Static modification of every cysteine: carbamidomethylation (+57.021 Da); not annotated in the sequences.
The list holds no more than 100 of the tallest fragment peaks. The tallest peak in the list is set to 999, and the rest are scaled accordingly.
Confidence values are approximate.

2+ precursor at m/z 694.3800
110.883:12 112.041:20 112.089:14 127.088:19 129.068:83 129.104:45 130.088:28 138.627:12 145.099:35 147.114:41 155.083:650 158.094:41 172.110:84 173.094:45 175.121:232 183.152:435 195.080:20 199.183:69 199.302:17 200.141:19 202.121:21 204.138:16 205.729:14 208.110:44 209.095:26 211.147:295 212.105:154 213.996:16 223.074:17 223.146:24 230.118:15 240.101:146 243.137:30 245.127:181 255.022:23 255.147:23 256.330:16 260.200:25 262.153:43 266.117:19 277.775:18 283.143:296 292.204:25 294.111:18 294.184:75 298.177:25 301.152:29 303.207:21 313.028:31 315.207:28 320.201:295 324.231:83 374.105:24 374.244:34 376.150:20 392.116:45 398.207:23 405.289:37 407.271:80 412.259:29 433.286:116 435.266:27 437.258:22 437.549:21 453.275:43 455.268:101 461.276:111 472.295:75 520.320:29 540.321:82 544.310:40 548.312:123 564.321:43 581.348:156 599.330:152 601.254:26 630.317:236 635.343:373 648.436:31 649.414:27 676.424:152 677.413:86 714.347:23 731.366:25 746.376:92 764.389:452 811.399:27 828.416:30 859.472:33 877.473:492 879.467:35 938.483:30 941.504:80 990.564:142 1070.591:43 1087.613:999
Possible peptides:
#1 ATQPIIESSSNIK [0.99]
Monoisotopic mass: 1386.7355 Da
Mass error: +7.2 ppm
Matched intensity: 61%
Protein: Protein XRP2 (RP2, O75695)
Fragment matches:
- 147.11: y1
- 260.20: y2
- 374.24: y3
- 461.28: y4
- 548.31: y5
- 635.34: y6
- 764.39: y7
- 877.47: y8
- 990.56: y9
- 1087.61: y10
- 544.31: y10++
- 173.09: b2
- 301.15: b3
- 398.21: b4
- 129.10: y1-H2O
- 130.09: y1-NH3
- 746.38: y7-H2O
- 859.47: y8-H2O
- 1070.59: y10-NH3
- 599.33: y11-H2O++
- 155.08: b2-H2O
- 283.14: b3-H2O
- 145.10: a2
- 183.15: PI-CO internal
- 202.12: TQ-CO internal
- 211.15: PI internal
- 212.11: TQ-H2O internal
- 230.12: TQ internal
- 243.14: IE internal
- 324.23: PII internal
- 376.15: SSSN internal
- 453.28: PIIE internal

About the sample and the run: The material is from Homo sapiens. MS2 fragmentation method: HCD.